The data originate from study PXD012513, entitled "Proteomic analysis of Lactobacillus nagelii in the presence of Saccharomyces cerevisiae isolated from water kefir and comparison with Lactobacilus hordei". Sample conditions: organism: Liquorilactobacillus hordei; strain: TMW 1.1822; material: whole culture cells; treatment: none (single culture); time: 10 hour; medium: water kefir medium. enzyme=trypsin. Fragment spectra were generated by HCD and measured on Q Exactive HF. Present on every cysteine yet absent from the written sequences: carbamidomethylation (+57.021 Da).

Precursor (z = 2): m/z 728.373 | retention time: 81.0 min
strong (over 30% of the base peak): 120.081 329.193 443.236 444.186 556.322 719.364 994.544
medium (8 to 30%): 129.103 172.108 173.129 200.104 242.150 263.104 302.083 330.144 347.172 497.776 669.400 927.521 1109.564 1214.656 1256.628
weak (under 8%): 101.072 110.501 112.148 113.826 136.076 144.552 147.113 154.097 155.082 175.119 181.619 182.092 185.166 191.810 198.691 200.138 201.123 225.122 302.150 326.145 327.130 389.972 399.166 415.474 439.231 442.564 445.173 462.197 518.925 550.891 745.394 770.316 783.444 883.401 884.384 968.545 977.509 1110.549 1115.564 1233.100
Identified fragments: 101.072 (a_1); 120.081 (immonium F); 155.082 (int PG); 172.108 (a_2); 175.119 (y_1); 182.092 (b_2-H2O); 200.104 (b_2); 263.104 (int FD); 326.145 (int PNN); 327.130 (int DPN); 329.193 (y_3); 330.144 (b_3-NH3); 347.172 (b_3); 439.231 (int PNNI); 443.236 (y_4); 444.186 (b_4-H2O); 445.173 (b_4-NH3); 462.197 (b_4); 497.776 (y_9++); 556.322 (y_5); 669.400 (y_6); 719.364 (precursor-H2O++); 770.316 (b_7-NH3); 783.444 (y_7); 883.401 (b_8-NH3); 977.509 (y_9-NH3); 994.544 (y_9); 1109.564 (y_10); 1256.628 (y_11)
First choice: QAFDPNNILNPGR
Match confidence: 99%
Share of listed intensity explained: 71%
Bond coverage: 9 of 12
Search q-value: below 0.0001
Protein match: Lactate dehydrogenase (BSQ49_10295, A0A3S6QWI4)
Location: 441-453
Precursor neutral mass: 1454.731 Da